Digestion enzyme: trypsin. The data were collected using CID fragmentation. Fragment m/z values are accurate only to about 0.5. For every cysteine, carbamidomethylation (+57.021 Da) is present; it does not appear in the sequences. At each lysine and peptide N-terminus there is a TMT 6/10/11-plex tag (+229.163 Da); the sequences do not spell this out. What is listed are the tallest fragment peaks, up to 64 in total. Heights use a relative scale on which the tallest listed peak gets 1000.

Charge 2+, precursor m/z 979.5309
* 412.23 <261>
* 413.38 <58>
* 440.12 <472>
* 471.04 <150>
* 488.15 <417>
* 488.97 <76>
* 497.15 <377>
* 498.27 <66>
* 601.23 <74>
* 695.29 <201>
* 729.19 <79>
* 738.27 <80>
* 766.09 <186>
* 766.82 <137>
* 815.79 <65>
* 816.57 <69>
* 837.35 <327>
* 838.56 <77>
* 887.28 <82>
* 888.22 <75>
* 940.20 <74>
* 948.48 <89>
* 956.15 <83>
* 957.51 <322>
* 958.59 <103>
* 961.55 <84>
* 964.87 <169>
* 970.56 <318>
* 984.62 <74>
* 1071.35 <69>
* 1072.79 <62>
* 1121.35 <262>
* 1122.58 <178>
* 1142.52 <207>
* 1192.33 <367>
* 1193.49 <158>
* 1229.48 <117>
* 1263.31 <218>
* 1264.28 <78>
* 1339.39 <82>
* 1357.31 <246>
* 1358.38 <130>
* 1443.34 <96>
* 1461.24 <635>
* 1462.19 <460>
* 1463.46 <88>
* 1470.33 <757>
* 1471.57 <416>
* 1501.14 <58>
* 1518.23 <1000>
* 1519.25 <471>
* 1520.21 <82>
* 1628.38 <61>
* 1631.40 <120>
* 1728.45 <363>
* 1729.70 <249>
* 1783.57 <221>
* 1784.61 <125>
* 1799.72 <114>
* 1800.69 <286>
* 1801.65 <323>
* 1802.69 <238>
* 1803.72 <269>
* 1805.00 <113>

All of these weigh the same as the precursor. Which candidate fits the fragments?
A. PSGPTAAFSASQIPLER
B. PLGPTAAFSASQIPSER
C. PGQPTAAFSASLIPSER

(B)

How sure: almost certain
Identified fragments: 1461.24 y14; 440.12 b2; 1462.19 y14 M+1; 488.15 y4; 497.15 b3; 1192.33 y11; 837.35 b7; 970.56 prec-H2O++; 1121.35 y10; 412.23 a2; 1357.31 b12; 1783.57 b16; 1263.31 y12; 1142.52 b10; 695.29 b5; 766.09 b6; 1193.49 y11 M+1; 471.04 y4-NH3; 1358.38 b12 M+1; 1784.61 b16 M+1; 1229.48 b11; 1339.39 b12-H2O; 887.28 y8; 738.27 a6; 729.19 y6; 1264.28 y12 M+1; 488.97 y4 M+1; 601.23 y5; 984.62 b8; 1071.35 b9; 816.57 y16++; 498.27 b3 M+1